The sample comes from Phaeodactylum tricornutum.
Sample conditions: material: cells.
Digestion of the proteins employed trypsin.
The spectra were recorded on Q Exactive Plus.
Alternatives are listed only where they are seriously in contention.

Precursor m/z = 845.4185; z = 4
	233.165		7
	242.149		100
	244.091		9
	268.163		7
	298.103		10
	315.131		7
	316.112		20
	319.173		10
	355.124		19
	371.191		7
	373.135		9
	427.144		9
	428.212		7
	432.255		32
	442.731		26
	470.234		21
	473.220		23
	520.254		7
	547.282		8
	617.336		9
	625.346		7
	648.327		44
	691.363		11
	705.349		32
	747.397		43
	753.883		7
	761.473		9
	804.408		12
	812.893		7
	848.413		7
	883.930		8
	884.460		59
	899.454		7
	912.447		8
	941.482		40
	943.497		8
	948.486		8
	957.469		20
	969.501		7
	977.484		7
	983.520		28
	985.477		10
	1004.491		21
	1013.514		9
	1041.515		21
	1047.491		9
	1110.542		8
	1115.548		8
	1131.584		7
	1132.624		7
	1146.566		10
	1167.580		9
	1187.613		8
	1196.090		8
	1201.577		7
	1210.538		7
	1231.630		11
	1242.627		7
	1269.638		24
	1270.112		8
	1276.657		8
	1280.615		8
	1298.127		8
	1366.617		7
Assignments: 319.17 (y3) | 432.26 (y4) | 547.28 (y5) | 648.33 (y6) | 747.40 (y7) | 884.46 (y8) | 442.73 (y8++) | 983.52 (y9) | 1231.63 (y11) | 985.48 (y17++) | 1110.54 (y19++) | 242.15 (b2) | 371.19 (b3) | 428.21 (b4) | 705.35 (b13++) | 298.10 (int. EGE-H2O) | 315.13 (int. QEG) | 316.11 (int. EGE)
Likeliest peptide: LQEGEEVFGVAHLFASFND[Carbamidomethyl]TFVHVTDLSGR - low, 40%; or LQEGEEVFGVAH[Carbamidomethyl]LFASFNDTFVHVTDLSGR - very low, 15%
The peaks do not settle the modification site.